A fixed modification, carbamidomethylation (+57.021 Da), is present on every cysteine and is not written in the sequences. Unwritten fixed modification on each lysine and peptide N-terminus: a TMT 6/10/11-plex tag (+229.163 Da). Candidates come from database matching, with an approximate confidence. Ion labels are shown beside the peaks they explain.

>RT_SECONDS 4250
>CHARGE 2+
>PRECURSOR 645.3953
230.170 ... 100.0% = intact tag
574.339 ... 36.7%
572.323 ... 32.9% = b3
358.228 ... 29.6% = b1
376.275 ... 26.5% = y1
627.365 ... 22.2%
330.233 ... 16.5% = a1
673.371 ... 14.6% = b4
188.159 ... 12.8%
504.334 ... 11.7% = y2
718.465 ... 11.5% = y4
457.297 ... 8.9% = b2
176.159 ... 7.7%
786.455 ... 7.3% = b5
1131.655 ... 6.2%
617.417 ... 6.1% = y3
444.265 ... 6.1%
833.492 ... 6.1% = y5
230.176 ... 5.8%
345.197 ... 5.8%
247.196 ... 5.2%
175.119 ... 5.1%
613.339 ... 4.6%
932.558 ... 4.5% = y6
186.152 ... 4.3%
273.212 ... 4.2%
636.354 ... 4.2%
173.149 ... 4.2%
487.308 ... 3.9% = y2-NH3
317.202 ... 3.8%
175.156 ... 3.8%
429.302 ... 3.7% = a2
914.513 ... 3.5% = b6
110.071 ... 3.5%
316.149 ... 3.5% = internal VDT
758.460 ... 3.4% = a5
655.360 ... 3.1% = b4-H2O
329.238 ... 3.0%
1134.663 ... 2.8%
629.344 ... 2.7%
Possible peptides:
- QVDTLQK	99%
Mods: only the fixed ones | Calculated monoisotopic mass: 1288.7756 Da | Backbone bonds with an ion: 6 of 6 | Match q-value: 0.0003 | Observed mass: 1288.776 Da | Residues whose order the peaks leave open: none

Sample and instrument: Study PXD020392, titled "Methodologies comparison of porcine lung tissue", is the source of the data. Sample origin: Sus scrofa domesticus. Sample conditions: material: lung tissue; tmt mix: control and hydrogen sulfide inhalation lung samples; fraction: fraction 4. The sample was digested using trypsin. The mass spectrometer used was Orbitrap Fusion Lumos, with HCD as the fragmentation method.